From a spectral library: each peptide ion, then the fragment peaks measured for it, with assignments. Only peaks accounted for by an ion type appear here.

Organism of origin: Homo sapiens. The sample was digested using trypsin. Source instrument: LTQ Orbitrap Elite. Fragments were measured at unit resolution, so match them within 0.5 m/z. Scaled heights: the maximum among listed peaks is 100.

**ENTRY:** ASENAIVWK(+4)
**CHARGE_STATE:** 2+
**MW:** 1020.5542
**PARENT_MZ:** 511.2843
m/z	RelativeIntensity	ion
151.1	5	y1
270.1	12	b3-H2O
288.2	5	b3
337.2	55	y2
402.2	8	b4
423.3	11	y7-H2O^2+
432.3	20	y7^2+
436.3	68	y3
467.0	12	y8-H2O^2+
473.3	16	b5
475.8	26	y8^2+
502.6	100	precursor-H2O^2+
549.4	38	y4
550.4	6	y4 isotope
558.3	4	a6
568.3	10	b6-H2O
569.3	12	b6-NH3
586.4	21	b6
620.5	22	y5
621.6	5	y5 isotope
667.4	10	b7-H2O
668.4	17	b7-NH3
685.4	19	b7
734.5	45	y6
735.5	7	y6 isotope
845.5	3	y7-H2O
853.5	4	b8-H2O
854.4	9	b8-NH3
863.6	46	y7
871.4	19	b8
$$$$
Match probability: 99%

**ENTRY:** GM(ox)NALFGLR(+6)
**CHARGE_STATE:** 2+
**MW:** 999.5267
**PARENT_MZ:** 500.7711
m/z	RelativeIntensity	ion
181.1	16	y1
187.2	4	b2-H2O
205.0	12	b2
294.2	7	y2
319.1	9	b3
351.3	61	y3
362.2	10	a4
373.1	9	b4-NH3
390.2	50	b4
611.4	100	y5
650.4	27	b6
682.5	26	y6
796.5	65	y7
820.5	16	b8
$$$$
Match probability: 99%

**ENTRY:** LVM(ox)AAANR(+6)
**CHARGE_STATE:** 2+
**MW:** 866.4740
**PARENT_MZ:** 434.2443
m/z	RelativeIntensity	ion
181.1	4	y1
185.2	27	a2
213.1	23	b2
295.2	6	y2
328.2	72	y6^2+
348.3	5	y3-H2O
360.2	22	b3
366.3	20	y3
377.8	15	y7^2+
425.2	62	precursor-H2O^2+
474.3	3	a5
502.3	15	b5
508.3	41	y5
509.3	3	y5 isotope
573.4	5	b6
655.4	100	y6
656.3	6	y6 isotope
687.4	3	b7
$$$$
Match probability: 99%

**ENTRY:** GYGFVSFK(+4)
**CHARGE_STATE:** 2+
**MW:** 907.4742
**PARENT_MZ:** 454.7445
m/z	RelativeIntensity	ion
136.1	9	Imm-Y
193.0	37	a2
221.0	19	b2
250.1	2	a3
278.1	5	b3
298.2	3	y2
385.3	11	y3
397.2	9	a4
425.1	9	b4
426.2	12	y7^2+
445.4	83	precursor-H2O^2+
484.3	12	y4
524.2	6	b5
611.3	3	b6
631.3	10	y5
688.4	100	y6
689.2	4	y6 isotope
758.3	2	b7
$$$$
Match probability: 99%

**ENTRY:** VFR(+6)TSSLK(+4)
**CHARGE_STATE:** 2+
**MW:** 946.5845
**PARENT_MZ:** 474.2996
m/z	RelativeIntensity	ion
151.0	3	y1
465.0	100	precursor-H2O^2+
539.2	4	y5
579.4	4	b5-H2O
597.4	7	b5
683.4	9	y6-H2O
797.5	8	b7
798.5	4	b7 isotope
$$$$
Match probability: 99%